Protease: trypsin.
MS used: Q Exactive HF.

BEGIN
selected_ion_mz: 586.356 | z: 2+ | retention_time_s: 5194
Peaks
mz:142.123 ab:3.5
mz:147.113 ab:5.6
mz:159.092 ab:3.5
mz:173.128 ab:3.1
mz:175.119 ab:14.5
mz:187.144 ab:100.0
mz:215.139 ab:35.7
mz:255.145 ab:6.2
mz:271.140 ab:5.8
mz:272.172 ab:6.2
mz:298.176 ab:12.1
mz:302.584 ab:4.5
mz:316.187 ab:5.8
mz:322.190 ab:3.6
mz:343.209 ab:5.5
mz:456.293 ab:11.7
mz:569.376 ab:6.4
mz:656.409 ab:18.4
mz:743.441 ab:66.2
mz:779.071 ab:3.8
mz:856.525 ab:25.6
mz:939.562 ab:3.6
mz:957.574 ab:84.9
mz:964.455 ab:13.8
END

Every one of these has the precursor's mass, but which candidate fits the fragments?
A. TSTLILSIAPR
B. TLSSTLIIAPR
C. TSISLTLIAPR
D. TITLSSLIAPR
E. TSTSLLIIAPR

Candidate D.

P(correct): 0.99
Ions assigned: 175.119 (y1), 272.172 (y2), 343.209 (y3), 456.293 (y4), 569.376 (y5), 656.409 (y6), 743.441 (y7), 856.525 (y8), 957.574 (y9), 215.139 (b2), 316.187 (b3), 255.145 (y2-NH3), 939.562 (y9-H2O), 298.176 (b3-H2O), 187.144 (a2)